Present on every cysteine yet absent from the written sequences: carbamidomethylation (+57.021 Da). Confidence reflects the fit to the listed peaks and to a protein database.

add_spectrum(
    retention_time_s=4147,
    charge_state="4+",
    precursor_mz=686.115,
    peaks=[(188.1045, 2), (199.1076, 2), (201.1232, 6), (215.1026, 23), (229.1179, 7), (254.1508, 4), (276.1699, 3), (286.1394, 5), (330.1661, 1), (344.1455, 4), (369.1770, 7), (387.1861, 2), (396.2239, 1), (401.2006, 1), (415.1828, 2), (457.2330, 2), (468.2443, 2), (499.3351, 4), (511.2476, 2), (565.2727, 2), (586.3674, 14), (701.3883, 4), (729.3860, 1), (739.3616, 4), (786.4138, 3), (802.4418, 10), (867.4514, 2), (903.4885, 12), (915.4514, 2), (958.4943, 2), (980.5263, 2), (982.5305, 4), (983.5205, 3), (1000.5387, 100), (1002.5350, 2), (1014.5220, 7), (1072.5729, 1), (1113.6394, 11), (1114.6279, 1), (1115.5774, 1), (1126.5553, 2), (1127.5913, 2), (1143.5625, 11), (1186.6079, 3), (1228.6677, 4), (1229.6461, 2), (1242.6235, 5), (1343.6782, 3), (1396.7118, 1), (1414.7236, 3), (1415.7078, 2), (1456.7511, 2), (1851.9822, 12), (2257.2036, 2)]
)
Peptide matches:
1. DVATVEFKPNAIDLDLPTTDSPVKR (99%)
Formula: C121H197N31O41; Calculated mass: 2740.4283 Da; Share of listed intensity explained: 72%; Cleavages seen: 11 of 24; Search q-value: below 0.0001; Protein match: Diploid state maintenance protein chpA (SMACR_02818, A0A8S8ZYZ9); Residues: 237-261; Taxon: Sordaria macrospora
Interpreted peaks: 199.1076 int. PT | 201.1232 int. TV | 215.1026 b2 | 229.1179 int. VE | 276.1699 int. FK | 286.1394 b3 | 330.1661 int. TVE | 344.1455 int. DLD | 369.1770 b4-18 | 387.1861 b4 | 396.2239 int. PNAI | 401.2006 int. ATVE | 415.1828 int. PTTD | 468.2443 b5-18 | 499.3351 y4 | 511.2476 int. PNAID | 586.3674 y5 | 701.3883 y6 | 802.4418 y7 | 903.4885 y8 | 982.5305 y9-18 | 983.5205 y9-17 | 1000.5387 y9 | 1456.7511 y13 | 1851.9822 y17

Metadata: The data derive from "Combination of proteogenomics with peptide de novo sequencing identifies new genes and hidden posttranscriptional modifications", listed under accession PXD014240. The sample is from Sordaria macrospora. Experimental condition: strain: R19027 (wild type); genotype: wild type; genome: PRJNA391581; material: mycelium; time: 7 days; medium: BMM liquid medium; method: trypsin digestion, pH 8. Protein digestion was performed with trypsin.